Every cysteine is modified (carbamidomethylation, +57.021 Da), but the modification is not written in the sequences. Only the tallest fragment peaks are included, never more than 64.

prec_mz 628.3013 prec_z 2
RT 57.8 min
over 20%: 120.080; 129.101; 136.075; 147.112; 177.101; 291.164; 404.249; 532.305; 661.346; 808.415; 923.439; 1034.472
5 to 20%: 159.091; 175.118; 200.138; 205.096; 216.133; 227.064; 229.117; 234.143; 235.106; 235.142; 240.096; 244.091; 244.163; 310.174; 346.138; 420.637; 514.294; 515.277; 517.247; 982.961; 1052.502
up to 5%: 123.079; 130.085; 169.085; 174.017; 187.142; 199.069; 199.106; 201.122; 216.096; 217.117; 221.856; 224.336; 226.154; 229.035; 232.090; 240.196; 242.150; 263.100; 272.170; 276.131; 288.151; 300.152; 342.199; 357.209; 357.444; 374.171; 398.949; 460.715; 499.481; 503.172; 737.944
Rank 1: GFQDFEQLGSK
Conf.: 0.99
Next best: n/a
Chemical formula: C56H82N14O19
Mass error: -0.0 ppm
Intensity explained: 74%
Bond coverage: 9 of 10
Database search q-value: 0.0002
Taxon: Saccharomyces cerevisiae
Observed mass: 1254.588 Da
Ions assigned:
m/z 120.08: immonium F
m/z 129.10: y1-18
m/z 130.09: y1-17
m/z 147.11: y1
m/z 177.10: a2
m/z 205.10: b2
m/z 216.10: int. QD-28
m/z 216.13: y2-18
m/z 217.12: y2-17
m/z 234.14: y2
m/z 235.11: int. DF-28
m/z 242.15: int. QL
m/z 244.09: int. QD
m/z 263.10: int. DF
m/z 276.13: int. FQ
m/z 291.16: y3
m/z 404.25: y4
m/z 514.29: y5-18
m/z 515.28: y5-17
m/z 517.25: y9-18^2
m/z 532.31: y5
m/z 661.35: y6
m/z 808.42: y7
m/z 923.44: y8
m/z 1034.47: y9-17

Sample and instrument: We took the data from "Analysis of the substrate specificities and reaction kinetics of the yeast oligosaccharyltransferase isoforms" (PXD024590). Source organism: Saccharomyces cerevisiae. Sample details: strain: BY4742 derivative; material: purified oligosaccharyltransferase complex; genotype: OST3 complex only (ost6 deletion, OST3 overexpression, OST4-1D4 tag); extract: tryptic peptides, EndoH deglycosylated. Enzyme: trypsin. Note that the data were acquired on Q Exactive with HCD fragmentation.